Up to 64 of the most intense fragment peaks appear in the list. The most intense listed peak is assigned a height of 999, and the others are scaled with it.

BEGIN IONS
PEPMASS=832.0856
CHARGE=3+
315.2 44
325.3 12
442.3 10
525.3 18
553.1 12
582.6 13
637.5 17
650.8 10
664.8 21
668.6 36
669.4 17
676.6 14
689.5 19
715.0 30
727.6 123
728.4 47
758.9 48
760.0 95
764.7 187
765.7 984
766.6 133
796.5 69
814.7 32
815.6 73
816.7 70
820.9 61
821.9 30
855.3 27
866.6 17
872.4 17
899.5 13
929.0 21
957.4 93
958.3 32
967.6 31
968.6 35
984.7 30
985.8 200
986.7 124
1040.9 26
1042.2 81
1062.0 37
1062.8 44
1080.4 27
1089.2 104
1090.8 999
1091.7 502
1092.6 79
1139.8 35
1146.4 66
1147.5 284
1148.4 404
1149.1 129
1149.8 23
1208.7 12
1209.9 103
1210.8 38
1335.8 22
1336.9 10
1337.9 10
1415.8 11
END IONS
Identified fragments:
967.6  y8
957.4  y16^2+
985.8  y17^2+
1042.2  y18^2+
1090.8  y19^2+
727.6  y19^3+
1147.5  y20^2+
765.7  y20^3+
315.2  b3
715.0  b13^2+
764.7  b14^2+
796.5  y13-18^2+
Proposed sequence: SINPLGGFVH[Carbamidomethyl]YGEVTNDFVMLK
Conf.: 60%
Other candidates: SINPLGGFVHYGE[Carbamidomethyl]VTNDFVMLK 10%
The fragments leave the site open.
Measured neutral mass: 2493.235 Da

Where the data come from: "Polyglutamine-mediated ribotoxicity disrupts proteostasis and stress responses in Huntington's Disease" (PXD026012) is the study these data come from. Species listed for the study: Homo sapiens and Mus musculus. Polysome or detergent-resistant aggregate proteins precipitated with methanol-chloroform, reduced, alkylated and trypsin digested in urea. Peptides were separated by nanoLC on a C18 EASY-Spray column and analysed by data-dependent MS/MS on a Q Exactive Plus or Orbitrap Elite. Conditions of this sample: method: CID, ion trap MS/MS peak list (MaxQuant). The sample was digested using trypsin. Fragments were measured at unit resolution, so match them within 0.5 m/z.